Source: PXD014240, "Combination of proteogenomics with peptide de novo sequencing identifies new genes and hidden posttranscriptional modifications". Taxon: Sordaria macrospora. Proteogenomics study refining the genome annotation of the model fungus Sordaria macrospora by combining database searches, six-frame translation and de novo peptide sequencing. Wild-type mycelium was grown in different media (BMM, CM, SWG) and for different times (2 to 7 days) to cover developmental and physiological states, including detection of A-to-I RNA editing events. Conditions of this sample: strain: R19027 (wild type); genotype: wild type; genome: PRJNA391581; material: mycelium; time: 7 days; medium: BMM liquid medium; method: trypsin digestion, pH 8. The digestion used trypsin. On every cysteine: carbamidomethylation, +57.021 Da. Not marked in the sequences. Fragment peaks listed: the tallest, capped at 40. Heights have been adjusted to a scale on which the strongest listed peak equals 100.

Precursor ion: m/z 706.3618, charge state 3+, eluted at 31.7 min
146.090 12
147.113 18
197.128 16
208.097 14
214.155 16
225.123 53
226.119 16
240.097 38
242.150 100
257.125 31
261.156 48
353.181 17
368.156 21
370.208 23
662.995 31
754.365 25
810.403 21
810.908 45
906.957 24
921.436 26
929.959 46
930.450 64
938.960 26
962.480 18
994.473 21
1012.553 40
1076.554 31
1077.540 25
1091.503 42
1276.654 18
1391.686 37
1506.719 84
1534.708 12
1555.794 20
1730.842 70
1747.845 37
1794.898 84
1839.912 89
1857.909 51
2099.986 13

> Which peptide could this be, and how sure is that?
LQQQIDDTVGVM[Oxidation]RENINK
Certainty: 99%

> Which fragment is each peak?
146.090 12 ?
147.113 18 y1
197.128 16 ?
208.097 14 ?
214.155 16 a2
225.123 53 b2-NH3
226.119 16 ?
240.097 38 ?
242.150 100 b2
257.125 31 QQ internal
261.156 48 y2
353.181 17 b3-NH3
368.156 21 ?
370.208 23 b3
662.995 31 ?
754.365 25 ?
810.403 21 y14++
810.908 45 ?
906.957 24 ?
921.436 26 ?
929.959 46 y16-NH3++
930.450 64 ?
938.960 26 ?
962.480 18 ?
994.473 21 ?
1012.553 40 y9-CH4SO
1076.554 31 y9
1077.540 25 ?
1091.503 42 ?
1276.654 18 y11
1391.686 37 y12
1506.719 84 y13
1534.708 12 ?
1555.794 20 ?
1730.842 70 y15-NH3
1747.845 37 y15
1794.898 84 ?
1839.912 89 b16-NH3
1857.909 51 y16-H2O
2099.986 13 ?